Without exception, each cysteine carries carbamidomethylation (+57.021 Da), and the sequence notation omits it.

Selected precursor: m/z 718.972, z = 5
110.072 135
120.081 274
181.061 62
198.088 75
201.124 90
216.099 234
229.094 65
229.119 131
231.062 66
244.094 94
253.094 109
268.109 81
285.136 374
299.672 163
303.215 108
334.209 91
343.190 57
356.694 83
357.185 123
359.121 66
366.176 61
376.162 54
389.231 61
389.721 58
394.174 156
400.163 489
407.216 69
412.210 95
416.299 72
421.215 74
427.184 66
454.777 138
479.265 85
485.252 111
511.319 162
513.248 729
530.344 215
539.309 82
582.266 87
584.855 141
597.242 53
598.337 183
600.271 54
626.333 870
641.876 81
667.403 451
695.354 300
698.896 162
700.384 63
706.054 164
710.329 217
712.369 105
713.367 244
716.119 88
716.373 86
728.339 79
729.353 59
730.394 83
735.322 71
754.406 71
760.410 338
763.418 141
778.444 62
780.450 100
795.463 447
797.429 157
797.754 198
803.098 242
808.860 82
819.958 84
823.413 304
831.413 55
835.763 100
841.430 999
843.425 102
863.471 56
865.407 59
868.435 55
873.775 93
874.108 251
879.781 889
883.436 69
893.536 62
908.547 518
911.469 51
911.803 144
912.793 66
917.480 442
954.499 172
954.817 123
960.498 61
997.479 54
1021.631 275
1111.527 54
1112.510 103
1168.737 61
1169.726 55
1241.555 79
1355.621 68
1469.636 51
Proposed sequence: FHDLLSQLDDQYSRFSLENNFLLQHNIRK (high, 99%)
Chemical formula: C161H244N46O48; Explained intensity: 72%; Bond coverage: 23 of 28; Measured neutral mass: 3589.824 Da; Order not shown by the fragments: F1-H2, S13-F15, R28-K29
Fragment matches:
110.072 → H immonium
120.081 → F immonium
198.088 → SQ-H2O internal
201.124 → LS internal
216.099 → SQ internal
229.094 → NN internal
229.119 → DL internal
231.062 → DD internal
244.094 → DQ internal
253.094 → HD internal
285.136 → b2
303.215 → y2
357.185 → b6++
359.121 → DDQ internal
366.176 → HDL internal
376.162 → NNF internal
389.721 → y6-NH3++
400.163 → b3
412.210 → b7-H2O++
416.299 → y3
421.215 → b7++
454.777 → y7++
479.265 → HDLL internal
485.252 → a4
511.319 → y8++
513.248 → b4
530.344 → y4
584.855 → y9++
598.337 → a5
626.333 → b5
641.876 → y10++
667.403 → y5
695.354 → b6-H2O
698.896 → y11++
706.054 → y17+++
713.367 → b6
754.406 → y12-H2O++
760.410 → y18+++
763.418 → y12++
795.463 → y6
803.098 → y19+++
819.958 → y13++
823.413 → b7-H2O
841.430 → b7
863.471 → y14++
879.781 → y21+++
908.547 → y7
917.480 → y22+++
1021.631 → y8

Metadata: Species sampled: Homo sapiens. For digestion, trypsin was used. How were the ions fragmented? By HCD.